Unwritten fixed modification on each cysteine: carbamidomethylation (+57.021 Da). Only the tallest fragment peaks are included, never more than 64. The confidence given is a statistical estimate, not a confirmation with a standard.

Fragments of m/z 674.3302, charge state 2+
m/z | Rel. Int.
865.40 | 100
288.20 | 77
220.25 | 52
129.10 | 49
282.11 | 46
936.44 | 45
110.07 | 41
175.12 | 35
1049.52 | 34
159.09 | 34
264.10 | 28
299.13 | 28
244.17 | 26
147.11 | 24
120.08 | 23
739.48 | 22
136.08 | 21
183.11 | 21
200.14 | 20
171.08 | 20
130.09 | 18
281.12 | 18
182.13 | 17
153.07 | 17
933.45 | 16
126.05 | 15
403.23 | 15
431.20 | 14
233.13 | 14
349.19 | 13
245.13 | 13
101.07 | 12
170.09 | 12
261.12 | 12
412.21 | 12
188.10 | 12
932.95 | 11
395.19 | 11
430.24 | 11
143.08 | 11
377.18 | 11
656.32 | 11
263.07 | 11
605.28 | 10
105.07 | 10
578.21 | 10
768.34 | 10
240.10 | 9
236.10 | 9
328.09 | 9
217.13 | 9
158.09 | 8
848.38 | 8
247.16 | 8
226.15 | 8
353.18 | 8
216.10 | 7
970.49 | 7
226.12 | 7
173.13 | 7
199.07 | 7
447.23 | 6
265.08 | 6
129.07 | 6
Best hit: (ac)-QQLAPYSDDLR [80%]
Neutral mass: 1346.646 Da
Annotated peaks: 175.12 [y(1)], 288.20 [y(2)], 403.23 [y(3)], 605.28 [y(5)], 768.34 [y(6)], 865.40 [y(7)], 936.44 [y(8)], 1049.52 [y(9)], 171.08 [b(1)], 299.13 [b(2)], 412.21 [b(3)], 158.09 [y(1)-NH3], 281.12 [b(2)-H2O], 282.11 [b(2)-NH3], 395.19 [b(3)-NH3], 143.08 [a(1)], 233.13 [int(PY-CO)], 261.12 [int(PY)], 578.21 [int(PYSDD)], 101.07 [immonium Q], 136.08 [immonium Y]

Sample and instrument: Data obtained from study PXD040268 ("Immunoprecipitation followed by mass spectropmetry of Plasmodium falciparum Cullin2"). Sample: Plasmodium falciparum 3D7. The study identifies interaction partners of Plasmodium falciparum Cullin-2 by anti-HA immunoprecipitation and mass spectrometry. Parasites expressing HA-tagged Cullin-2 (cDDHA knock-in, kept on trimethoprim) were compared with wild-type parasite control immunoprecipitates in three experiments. Experimental condition: material: asexual blood-stage parasites (saponin-isolated); genotype: PfCullin-2-cDDHA knock-in (HA-tagged); treatment: bait PfCullin-2-HA; extract: anti-HA immunoprecipitate. Proteins were subjected to digestion with trypsin. Fragment spectra were generated by HCD and measured on Q Exactive HF.